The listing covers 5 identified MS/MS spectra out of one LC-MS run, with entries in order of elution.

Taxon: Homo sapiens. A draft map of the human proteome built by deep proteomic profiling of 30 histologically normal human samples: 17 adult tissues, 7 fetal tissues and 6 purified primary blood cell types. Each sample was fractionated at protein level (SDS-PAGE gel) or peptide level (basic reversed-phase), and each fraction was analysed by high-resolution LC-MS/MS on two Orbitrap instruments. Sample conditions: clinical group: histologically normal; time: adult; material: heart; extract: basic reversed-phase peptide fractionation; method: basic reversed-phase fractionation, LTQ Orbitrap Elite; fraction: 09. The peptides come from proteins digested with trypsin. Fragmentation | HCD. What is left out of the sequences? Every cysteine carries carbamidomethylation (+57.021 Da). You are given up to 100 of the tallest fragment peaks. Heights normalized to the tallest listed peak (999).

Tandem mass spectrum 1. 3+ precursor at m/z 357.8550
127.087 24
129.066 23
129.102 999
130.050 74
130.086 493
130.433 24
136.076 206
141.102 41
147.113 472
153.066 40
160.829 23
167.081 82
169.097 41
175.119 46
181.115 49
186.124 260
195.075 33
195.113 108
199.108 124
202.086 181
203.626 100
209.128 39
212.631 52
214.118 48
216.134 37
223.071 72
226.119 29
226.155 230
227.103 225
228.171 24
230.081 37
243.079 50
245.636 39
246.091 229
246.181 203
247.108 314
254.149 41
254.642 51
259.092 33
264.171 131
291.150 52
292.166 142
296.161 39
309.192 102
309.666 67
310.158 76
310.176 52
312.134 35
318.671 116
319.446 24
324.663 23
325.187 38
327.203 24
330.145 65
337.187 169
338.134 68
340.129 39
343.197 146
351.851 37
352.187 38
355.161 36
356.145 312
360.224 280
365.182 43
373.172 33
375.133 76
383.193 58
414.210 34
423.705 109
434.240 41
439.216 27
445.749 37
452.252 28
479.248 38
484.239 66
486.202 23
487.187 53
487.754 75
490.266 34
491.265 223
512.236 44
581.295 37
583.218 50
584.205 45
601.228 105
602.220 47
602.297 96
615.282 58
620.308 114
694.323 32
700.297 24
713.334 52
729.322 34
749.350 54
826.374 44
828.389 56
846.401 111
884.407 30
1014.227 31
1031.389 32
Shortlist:
1. PKPEEMNVK, very strong
Modified residues: none
Intensity explained: 50%
Backbone bonds with an ion: 8 of 8
Protein's organism: Homo sapiens
Peak annotations: 129.102 (y1-H2O), 130.086 (y1-NH3), 147.113 (y1), 209.128 (b2-NH3), 226.155 (b2), 228.171 (y2-H2O), 246.181 (y2), 291.150 (b5^2+), 338.134 (int PEE-H2O), 343.197 (y3-NH3), 351.851 (precursor-H2O^3+), 352.187 (precursor-H2O^3+ M+1), 356.145 (int PEE), 360.224 (y3), 375.133 (int EMN), 423.705 (y7^2+), 434.240 (b4-H2O), 452.252 (b4), 484.239 (int KPEE), 487.187 (int PEEM), 487.754 (y8^2+), 491.265 (y4), 581.295 (b5), 601.228 (int PEEMN), 602.297 (y5-H2O), 620.308 (y5), 694.323 (b6-H2O), 700.297 (int PEEMNV), 749.350 (y6), 826.374 (b7), 828.389 (y7-H2O), 846.401 (y7)

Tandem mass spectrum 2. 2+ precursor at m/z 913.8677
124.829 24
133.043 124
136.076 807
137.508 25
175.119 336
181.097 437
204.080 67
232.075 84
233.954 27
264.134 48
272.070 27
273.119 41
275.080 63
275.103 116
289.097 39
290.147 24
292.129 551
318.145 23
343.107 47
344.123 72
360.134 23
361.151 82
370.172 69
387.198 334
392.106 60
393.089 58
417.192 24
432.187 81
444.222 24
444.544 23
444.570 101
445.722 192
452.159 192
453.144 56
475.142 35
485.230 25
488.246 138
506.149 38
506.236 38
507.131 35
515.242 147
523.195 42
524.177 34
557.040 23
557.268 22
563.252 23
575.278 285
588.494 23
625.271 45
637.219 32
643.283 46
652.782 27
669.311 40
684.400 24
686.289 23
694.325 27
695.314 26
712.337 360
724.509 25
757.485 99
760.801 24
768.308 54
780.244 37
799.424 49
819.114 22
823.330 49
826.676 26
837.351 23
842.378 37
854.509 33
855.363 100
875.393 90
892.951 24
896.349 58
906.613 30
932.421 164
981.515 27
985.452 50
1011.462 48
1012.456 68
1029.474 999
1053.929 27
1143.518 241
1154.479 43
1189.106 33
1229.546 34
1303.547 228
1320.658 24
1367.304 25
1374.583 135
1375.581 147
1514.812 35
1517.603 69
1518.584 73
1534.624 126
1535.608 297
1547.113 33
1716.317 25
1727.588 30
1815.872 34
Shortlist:
1. YQCACNPGYHSTPDR as its M+1 isotope, strong
Modified residues: only the fixed ones
Intensity explained: 69%
Backbone bonds with an ion: 13 of 14
Protein's organism: Homo sapiens
Peak annotations: 133.043 (Imm-C(cam)), 136.076 (Imm-Y), 175.119 (y1), 204.080 (int CA-CO), 232.075 (int CA), 264.134 (a2), 273.119 (y2-NH3), 275.080 (int CN), 275.103 (b2-NH3), 289.097 (int QC), 290.147 (y2), 292.129 (b2), 318.145 (int PGY), 360.134 (int QCA), 370.172 (y3-NH3), 387.198 (y3), 392.106 (int CAC), 432.187 (int NPGY), 452.159 (b3), 488.246 (y4), 506.149 (int CACN), 506.236 (y9-H2O^2+), 515.242 (y9^2+), 523.195 (b4), 557.268 (y5-H2O), 563.252 (y10-H2O^2+), 575.278 (y5), 643.283 (int PGYHST), 694.325 (y6-H2O), 695.314 (y6-NH3), 712.337 (y6), 780.244 (b6-NH3), 823.330 (y14-NH3^2+), 875.393 (y7), 932.421 (y8), 1011.462 (y9-H2O), 1012.456 (y9-NH3), 1029.474 (y9), 1143.518 (y10), 1303.547 (y11), 1374.583 (y12), 1375.581 (y12 M+1), 1518.584 (b13-H2O), 1534.624 (y13)

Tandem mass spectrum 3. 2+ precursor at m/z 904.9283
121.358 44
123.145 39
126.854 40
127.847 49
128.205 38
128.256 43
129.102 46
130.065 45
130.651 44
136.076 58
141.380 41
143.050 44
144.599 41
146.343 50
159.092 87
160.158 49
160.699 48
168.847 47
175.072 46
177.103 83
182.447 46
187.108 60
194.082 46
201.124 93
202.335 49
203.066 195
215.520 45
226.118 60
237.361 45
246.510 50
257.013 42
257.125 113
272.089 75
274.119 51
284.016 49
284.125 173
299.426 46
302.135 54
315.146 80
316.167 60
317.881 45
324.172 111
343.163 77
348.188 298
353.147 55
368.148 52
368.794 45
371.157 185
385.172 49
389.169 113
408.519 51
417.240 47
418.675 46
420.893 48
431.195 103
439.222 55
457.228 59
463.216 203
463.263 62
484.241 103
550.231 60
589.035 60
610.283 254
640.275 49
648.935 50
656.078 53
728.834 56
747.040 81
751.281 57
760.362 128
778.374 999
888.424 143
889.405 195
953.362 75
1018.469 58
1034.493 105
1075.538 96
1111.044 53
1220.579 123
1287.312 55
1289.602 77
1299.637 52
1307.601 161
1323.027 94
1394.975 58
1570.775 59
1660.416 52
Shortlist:
1. N[Deamidated]SVSLSWQQPAFDGGSK, very strong
Modified residues: deamidation on N1
Intensity explained: 57%
Backbone bonds with an ion: 10 of 16
Protein's organism: Homo sapiens
Peak annotations: 129.102 (y1-H2O), 159.092 (Imm-W), 175.072 (a2), 187.108 (int SV), 201.124 (int SL), 203.066 (b2), 226.118 (int QP), 257.125 (int QQ), 274.119 (int SW), 284.125 (b3-H2O), 302.135 (b3), 315.146 (int WQ), 316.167 (int PAF), 348.188 (y4), 371.157 (b4-H2O), 389.169 (b4), 431.195 (int PAFD), 463.216 (y5), 484.241 (b5-H2O), 610.283 (y6), 760.362 (y8-H2O), 778.374 (y8), 888.424 (y9-H2O), 889.405 (y9-NH3), 1034.493 (y10), 1220.579 (y11), 1289.602 (y12-H2O), 1307.601 (y12)

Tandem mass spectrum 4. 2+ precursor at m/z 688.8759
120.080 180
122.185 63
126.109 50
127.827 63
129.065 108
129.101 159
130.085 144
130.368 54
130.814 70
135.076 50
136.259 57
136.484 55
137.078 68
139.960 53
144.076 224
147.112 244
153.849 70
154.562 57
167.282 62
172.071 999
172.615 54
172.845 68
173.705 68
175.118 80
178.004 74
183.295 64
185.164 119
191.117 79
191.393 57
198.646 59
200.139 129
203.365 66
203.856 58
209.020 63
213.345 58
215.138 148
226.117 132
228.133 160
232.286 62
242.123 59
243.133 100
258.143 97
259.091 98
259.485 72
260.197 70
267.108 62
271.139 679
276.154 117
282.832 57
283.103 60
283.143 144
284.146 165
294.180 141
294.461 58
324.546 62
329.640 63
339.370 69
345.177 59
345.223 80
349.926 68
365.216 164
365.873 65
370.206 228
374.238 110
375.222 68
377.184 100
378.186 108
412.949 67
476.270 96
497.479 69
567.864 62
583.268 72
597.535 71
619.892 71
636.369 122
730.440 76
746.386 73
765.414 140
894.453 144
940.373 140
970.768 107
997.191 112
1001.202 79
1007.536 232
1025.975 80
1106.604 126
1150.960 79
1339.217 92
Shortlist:
1. [Carbamyl]-QVVLEEGTIAFK, very strong
Modified residues: carbamylation on the N-terminus
Intensity explained: 40%
Backbone bonds with an ion: 9 of 11
Protein's organism: Homo sapiens
Peak annotations: 120.080 (Imm-F), 129.101 (y1-H2O), 130.085 (y1-NH3), 144.076 (a1), 147.112 (y1), 172.071 (b1), 271.139 (b2), 294.180 (y2), 365.216 (y3), 370.206 (b3), 636.369 (y6), 765.414 (y7), 894.453 (y8), 1007.536 (y9), 1106.604 (y10)

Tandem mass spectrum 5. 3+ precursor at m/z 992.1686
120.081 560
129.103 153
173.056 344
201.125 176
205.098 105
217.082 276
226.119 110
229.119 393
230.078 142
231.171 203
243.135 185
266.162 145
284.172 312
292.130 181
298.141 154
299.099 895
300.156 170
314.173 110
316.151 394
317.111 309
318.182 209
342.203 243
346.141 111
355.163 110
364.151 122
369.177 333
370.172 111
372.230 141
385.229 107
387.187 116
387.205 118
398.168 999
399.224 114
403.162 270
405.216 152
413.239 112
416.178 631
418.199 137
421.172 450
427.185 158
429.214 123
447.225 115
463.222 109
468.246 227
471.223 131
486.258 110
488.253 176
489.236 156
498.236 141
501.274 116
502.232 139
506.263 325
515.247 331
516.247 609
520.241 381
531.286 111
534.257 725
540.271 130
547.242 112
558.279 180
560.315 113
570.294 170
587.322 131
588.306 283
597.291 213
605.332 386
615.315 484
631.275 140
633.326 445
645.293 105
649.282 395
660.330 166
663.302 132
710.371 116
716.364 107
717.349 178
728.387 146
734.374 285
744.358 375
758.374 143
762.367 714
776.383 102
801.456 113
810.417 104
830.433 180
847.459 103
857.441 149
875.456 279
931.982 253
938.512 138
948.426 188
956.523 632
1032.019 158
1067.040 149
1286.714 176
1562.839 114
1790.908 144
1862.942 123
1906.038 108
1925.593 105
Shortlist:
1. [Carbamyl]-EGSVVVDLAAEAGGNFETTKPGELYIHK, strong
Modified residues: carbamylation on the N-terminus
Intensity explained: 30%
Backbone bonds with an ion: 12 of 27
Protein's organism: Homo sapiens
Peak annotations: 120.081 (Imm-F), 129.103 (y1-H2O), 173.056 (b1), 230.078 (b2), 266.162 (y2-H2O), 284.172 (y2), 299.099 (b3-H2O), 300.156 (int DLA), 314.173 (int VVD), 317.111 (b3), 398.168 (b4-H2O), 399.224 (int VDLA), 413.239 (int VVVD), 416.178 (b4), 463.222 (int GELY), 515.247 (b5), 560.315 (y4), 938.512 (y8-H2O), 956.523 (y8), 1067.040 (y20^2+), 1286.714 (y11), 1562.839 (y13), 1790.908 (y16)